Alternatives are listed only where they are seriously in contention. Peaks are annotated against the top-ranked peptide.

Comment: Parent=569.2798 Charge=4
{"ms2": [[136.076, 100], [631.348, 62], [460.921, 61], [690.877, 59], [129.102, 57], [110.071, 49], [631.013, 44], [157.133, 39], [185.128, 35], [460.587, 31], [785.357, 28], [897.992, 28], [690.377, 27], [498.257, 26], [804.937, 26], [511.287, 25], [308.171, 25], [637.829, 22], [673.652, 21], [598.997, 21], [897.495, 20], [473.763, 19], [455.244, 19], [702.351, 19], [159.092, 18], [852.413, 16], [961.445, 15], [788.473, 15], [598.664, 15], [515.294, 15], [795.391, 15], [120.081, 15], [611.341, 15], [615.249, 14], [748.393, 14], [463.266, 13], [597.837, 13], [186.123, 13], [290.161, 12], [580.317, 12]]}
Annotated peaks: 136.076 (Y immonium) | 110.071 (H immonium) | 157.133 (a2) | 185.128 (b2) | 637.829 (y11²⁺) | 673.652 (y17³⁺) | 702.351 (y12²⁺) | 159.092 (W immonium) | 852.413 (y14²⁺) | 961.445 (y16²⁺) | 795.391 (y13²⁺) | 463.266 (y8²⁺) | 580.317 (y10²⁺)
Peptide: ALAPSMNWEDAYHTEALKAR (confidence 99%)
Formula: C100H152N28O31S | Mass error: +0.1 ppm | Intensity explained: 34% | Cleavages seen: 9 of 19 | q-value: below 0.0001 | From protein: Ribosomal RNA small subunit methyltransferase H (rsmH, B2UPL0) | Position in protein: 164-183 | Protein's organism: Akkermansia muciniphila | Precursor neutral mass: 2273.090 Da | Order taken from the database: A1-L2, S5-M6, A11-Y12, H13-R20
Looks chimeric with: GLHFNTDYPGKLDHRFVTQLHRW (5+, m/z 568.29): 308.171 (b3) | 455.244 (b4) | 498.257 (y3) | 611.341 (y4) | 785.357 (b7)

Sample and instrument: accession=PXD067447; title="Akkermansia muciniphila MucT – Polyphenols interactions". This sample is of Akkermansia muciniphila ATCC BAA-835 origin. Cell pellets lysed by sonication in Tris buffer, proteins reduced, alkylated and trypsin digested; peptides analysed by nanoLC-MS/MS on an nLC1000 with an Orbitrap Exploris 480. Digestion of the proteins employed trypsin. The fragmentation method was HCD, and the measurements were made on Orbitrap Exploris 480.